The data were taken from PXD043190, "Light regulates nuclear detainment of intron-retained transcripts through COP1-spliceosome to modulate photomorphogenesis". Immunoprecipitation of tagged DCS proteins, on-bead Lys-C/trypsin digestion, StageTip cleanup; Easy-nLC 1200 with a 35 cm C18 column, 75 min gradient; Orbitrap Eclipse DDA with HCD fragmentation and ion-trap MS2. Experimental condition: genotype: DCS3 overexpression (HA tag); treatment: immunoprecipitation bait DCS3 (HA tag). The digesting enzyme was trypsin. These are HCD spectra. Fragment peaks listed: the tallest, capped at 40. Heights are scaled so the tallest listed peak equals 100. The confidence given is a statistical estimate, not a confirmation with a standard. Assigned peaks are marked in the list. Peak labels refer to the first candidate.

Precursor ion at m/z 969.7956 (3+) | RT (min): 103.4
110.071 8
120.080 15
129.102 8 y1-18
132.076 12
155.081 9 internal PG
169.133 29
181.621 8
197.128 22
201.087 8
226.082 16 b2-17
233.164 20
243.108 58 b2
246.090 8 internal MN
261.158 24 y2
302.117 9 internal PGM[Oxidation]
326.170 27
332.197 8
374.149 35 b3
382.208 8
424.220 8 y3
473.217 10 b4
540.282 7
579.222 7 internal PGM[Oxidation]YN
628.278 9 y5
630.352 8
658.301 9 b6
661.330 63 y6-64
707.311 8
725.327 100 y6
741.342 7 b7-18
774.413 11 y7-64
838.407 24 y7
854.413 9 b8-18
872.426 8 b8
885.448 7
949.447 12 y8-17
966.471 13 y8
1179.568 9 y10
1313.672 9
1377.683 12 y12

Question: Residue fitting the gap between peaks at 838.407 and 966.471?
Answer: A difference of 128.064 is observed; it matches glutamine (Q), residue mass 128.059.

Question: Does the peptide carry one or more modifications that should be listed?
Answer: Yes. The peptide carries the following: oxidation on M23.

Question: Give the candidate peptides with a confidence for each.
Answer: NQMVNATLMNIADNPTNVQLPGM[Oxidation]YNK [98%]

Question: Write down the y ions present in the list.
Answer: y2, y3, y5, y6, y7, y8, y10 and y12.

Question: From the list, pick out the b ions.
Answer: b2, b3, b4, b6 and b8.

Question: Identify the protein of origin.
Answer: Ribulose bisphosphate carboxylase/oxygenase activase, chloroplastic (RCA, P10896), residues 247 to 272 (not unique: other genes encoding it, 1).